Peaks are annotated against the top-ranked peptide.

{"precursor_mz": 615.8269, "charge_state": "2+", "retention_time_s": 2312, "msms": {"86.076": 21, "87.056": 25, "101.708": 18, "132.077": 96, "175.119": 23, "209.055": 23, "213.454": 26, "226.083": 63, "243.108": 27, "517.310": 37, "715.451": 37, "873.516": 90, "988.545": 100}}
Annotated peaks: {"175.119": "y1", "517.310": "y5", "715.451": "y7", "873.516": "y9", "988.545": "y10", "243.108": "b2", "226.083": "b2-NH3", "87.056": "a1"}
ID: NQDGTVVATAVR - 90%
Share of listed intensity explained: 69% | Bonds covered: 5 of 11 | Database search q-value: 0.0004 | Measured neutral mass: 1229.639 Da

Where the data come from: The sample originates from Microbacterium sp. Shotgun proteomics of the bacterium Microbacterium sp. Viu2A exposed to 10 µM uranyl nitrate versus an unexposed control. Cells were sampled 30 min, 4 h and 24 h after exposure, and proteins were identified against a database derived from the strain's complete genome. Sample conditions: strain: Viu2A. Protease used: trypsin. Tandem mass spectra were obtained on Q Exactive HF.